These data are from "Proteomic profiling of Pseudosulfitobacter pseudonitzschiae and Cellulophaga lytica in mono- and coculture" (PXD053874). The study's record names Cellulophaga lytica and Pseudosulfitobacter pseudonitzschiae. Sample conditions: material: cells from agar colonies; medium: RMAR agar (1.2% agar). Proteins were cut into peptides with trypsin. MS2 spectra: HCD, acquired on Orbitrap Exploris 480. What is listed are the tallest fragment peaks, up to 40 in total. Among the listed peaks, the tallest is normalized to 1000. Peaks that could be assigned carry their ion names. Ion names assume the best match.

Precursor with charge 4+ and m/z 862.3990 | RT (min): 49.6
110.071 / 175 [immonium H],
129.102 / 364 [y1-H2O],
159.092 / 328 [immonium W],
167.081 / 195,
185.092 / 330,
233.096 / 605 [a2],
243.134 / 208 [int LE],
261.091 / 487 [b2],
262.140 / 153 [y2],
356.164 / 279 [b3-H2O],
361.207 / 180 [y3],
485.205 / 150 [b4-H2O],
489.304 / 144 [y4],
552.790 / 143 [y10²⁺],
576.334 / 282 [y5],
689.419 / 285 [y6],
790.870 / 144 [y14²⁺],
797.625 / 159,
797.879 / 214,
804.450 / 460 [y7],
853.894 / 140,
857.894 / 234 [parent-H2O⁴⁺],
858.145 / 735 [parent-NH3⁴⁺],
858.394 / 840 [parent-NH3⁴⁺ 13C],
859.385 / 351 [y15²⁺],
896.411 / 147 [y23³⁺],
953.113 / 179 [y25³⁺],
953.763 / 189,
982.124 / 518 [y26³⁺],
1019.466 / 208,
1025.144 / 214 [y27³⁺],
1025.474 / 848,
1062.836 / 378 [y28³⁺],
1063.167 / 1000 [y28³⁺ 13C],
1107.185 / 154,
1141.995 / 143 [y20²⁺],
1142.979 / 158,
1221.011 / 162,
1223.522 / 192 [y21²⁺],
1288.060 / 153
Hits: {"EMLESGIIKYGDDFMHSMEEGGWDLSKVDK": "99%"}
PTMs: none
Elemental formula: C150H228N36O51S3
Calculated monoisotopic mass: 3445.5516 Da
Precursor error: +4.4 ppm
Explained intensity: 76%
Backbone bonds with an ion: 16 of 29
Source protein: ATP synthase subunit beta (atpD, F0RER9)
Residues: 199-228
Species: Cellulophaga lytica
Precursor neutral mass: 3445.567 Da
Order not shown by the fragments: E1-M2, G6-I7, I8-K9, G11-M15, S17-E20, G21-W23, D29-K30